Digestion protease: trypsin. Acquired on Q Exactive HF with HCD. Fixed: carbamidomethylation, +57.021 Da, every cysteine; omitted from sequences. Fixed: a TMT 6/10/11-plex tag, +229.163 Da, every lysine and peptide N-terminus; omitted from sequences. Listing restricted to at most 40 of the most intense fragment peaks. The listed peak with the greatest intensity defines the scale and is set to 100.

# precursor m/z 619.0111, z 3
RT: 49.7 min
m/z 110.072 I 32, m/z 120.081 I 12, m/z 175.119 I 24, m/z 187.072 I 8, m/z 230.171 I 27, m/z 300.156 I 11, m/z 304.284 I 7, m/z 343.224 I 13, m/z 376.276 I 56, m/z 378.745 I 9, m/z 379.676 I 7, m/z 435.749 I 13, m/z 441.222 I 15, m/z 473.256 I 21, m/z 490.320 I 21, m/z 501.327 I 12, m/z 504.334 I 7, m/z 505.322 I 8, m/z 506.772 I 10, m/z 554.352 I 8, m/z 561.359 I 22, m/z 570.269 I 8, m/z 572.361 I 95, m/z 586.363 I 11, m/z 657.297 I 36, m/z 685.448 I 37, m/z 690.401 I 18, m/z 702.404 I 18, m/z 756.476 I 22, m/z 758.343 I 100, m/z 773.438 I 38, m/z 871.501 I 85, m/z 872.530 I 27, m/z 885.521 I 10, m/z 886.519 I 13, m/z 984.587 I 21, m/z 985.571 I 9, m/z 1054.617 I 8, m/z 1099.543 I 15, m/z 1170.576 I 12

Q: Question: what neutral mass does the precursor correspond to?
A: The neutral mass is 1854.011 Da, from (m/z − 1.00728) × 3.

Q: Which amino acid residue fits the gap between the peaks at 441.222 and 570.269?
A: A gap of 129.047 fits glutamate (E), residue mass 129.043.

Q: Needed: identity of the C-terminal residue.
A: R (arginine).

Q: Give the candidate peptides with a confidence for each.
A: ALSAIADLLTSEHER
Match confidence: 0.99
Could also be: nothing close

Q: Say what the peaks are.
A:
110.072,H immonium
175.119,y1
187.072,int. AD
230.171,whole tag
300.156,int. IAD
379.676,y6²⁺
441.222,y3
501.327,b3
554.352,b4-H2O
570.269,y4
572.361,b4
657.297,y5
685.448,b5
756.476,b6
758.343,y6
871.501,b7
984.587,b8
1099.543,y9
1170.576,y10

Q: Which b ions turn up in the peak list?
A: b3, b4, b5, b6, b7 and b8.

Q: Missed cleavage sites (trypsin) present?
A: No missed sites.